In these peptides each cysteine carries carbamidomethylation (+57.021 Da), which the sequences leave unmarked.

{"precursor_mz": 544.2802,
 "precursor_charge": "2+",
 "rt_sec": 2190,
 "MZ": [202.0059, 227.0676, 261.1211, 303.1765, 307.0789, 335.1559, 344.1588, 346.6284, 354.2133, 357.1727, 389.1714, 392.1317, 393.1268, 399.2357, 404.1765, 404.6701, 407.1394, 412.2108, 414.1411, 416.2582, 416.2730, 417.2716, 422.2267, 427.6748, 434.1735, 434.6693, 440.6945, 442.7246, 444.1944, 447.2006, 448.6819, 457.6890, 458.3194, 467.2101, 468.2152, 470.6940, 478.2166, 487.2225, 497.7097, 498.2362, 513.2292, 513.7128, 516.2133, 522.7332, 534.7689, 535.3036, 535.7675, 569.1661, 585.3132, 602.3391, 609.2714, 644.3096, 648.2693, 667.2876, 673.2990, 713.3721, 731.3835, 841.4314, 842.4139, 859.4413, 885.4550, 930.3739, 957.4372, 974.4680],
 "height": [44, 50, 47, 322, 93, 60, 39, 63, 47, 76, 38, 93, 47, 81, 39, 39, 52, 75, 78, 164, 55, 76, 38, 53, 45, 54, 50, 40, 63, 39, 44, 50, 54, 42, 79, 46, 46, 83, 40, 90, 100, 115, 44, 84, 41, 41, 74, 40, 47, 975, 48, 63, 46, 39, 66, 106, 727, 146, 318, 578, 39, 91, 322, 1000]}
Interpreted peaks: 303.1765 y2, 357.1727 b3, 399.2357 y3-NH3, 416.2582 y3, 535.7675 precursor-NH3++, 585.3132 y4-NH3, 602.3391 y4, 713.3721 y5-H2O, 731.3835 y5, 841.4314 y6-H2O, 842.4139 y6-NH3, 859.4413 y6, 957.4372 y7-NH3, 974.4680 y7
Likeliest peptide: IDQEWIQR
Assignment confidence: almost certain, 99%
Theoretical neutral mass: 1086.5458 Da
Precursor mass error: +0.0 ppm
Share of listed intensity explained: 63%
Order not shown by the fragments: Q7-R8

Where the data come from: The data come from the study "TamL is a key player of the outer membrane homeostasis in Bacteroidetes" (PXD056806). Organism(s): Flavobacterium johnsoniae. Enzymatic digestion was performed using trypsin. Instrument: timsTOF Pro.